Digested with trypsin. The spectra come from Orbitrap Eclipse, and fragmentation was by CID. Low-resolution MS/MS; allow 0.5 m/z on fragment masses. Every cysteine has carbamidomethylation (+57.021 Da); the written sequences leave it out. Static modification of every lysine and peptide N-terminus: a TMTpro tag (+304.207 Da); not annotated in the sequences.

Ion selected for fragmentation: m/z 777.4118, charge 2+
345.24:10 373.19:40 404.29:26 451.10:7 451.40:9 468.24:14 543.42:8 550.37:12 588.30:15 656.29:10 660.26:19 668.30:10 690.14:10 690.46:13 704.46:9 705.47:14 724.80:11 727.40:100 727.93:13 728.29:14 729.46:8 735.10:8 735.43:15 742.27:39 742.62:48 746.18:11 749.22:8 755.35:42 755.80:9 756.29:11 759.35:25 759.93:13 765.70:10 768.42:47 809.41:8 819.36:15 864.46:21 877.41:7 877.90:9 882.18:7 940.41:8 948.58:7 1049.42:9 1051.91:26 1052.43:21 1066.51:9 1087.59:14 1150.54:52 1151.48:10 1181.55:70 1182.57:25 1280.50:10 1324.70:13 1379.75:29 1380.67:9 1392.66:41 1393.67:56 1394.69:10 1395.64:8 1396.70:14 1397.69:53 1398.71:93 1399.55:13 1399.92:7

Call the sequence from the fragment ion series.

Precursor m/z = 777.4118, charge = 2+, neutral mass = 1552.809 Da.

y-ion series, C-terminus onward, starting at 19.018 (water plus a proton):
y ion 373.19: +354.17 = a stretch of undetermined residues
y ion 690.46: +317.27 = maybe M + W; order not shown
y ion 819.36: +128.90 = E
y ion 948.58: +129.22 = E
y ion 1049.42: +100.84 = T
y ion 1150.54: +101.12 = T
MH+ - last y ion: 403.28 = V with the terminal +304.21

From the N-terminus, the b series, with one proton (1.007) as its origin:
b1 404.29: +403.28 = V with the terminal +304.21
b ion 735.43: +331.14 = a stretch of undetermined residues
b ion 864.46: +129.03 = E
b ion 1066.51: +202.05 = maybe A + M, or D + S, or T + T; order not shown
b ion 1181.55: +115.04 = D
b ion 1280.50: +98.95 = V
b ion 1379.75: +99.25 = V
Gap between the last b ion and the whole peptide (MH+, less water): 156.06 = R

Partial sequence: VTTEE<gap 202.05>DVVR.

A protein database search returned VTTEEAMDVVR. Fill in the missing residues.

AM weighs 202.078, for the gap of 202.05.
Its calculated mass is 1552.809 Da, and the precursor gives 1552.809.

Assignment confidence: 99%
Matched peaks: 373.19 is y3 | 690.46 is y6 | 819.36 is y7 | 948.58 is y8 | 1049.42 is y9 | 1150.54 is y10 | 404.29 is b1 | 735.43 is b4 | 864.46 is b5 | 1066.51 is b7 | 1181.55 is b8 | 1280.50 is b9 | 1379.75 is b10 | 588.30 is b3-H2O | 768.42 is prec-H2O(2+) | 1151.48 is y10+i | 1182.57 is b8+i | 1380.67 is b10+i